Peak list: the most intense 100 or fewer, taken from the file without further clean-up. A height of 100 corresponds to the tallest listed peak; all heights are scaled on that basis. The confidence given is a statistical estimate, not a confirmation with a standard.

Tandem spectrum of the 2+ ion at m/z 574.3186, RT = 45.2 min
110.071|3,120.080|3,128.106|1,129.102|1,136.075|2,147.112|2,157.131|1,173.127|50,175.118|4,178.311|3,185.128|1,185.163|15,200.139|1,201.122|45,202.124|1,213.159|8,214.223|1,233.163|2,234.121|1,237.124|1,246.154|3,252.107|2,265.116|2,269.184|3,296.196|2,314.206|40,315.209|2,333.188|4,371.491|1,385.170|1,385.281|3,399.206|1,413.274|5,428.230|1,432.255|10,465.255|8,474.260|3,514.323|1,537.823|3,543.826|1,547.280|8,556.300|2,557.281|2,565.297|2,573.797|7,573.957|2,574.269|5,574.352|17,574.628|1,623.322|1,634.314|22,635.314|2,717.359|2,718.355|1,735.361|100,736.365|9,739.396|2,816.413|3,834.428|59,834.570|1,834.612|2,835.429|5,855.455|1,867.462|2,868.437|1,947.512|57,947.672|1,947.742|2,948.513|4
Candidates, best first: {"SILVTSDVSAR": 0.99}
Calculated monoisotopic mass: 1146.6245 Da
Precursor error: -1.6 ppm
Matched intensity: 83%
Bond coverage: 9 of 10
Measured neutral mass: 1146.623 Da
Specificity: one end was not made by the enzyme
Order not fixed by the main ion series: S1-I2
Ions assigned:
173.127: a2+
175.118: y1+
185.163: LV-CO internal
201.122: b2+
202.124: b2+ iso1
213.159: LV internal
246.154: y2+
296.196: b3-H2O+
314.206: b3+
315.209: b3+ iso1
333.188: y3+
385.281: a4+
413.274: b4+
432.255: y4+
465.255: y9-H2O++
474.260: y9++
514.323: b5+
547.280: y5+
634.314: y6+
635.314: y6+ iso1
735.361: y7+
736.365: y7+ iso1
816.413: y8-H2O+
834.428: y8+
835.429: y8+ iso1
947.512: y9+
948.513: y9+ iso1

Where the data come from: The study covers Yarrowia lipolytica and Rhodotorula toruloides. Experimental condition: strain: IFO0880; material: cells; method: label-free data-dependent acquisition, Orbitrap Fusion Lumos. Enzyme used for proteolysis: trypsin. The peptide ions were fragmented by HCD.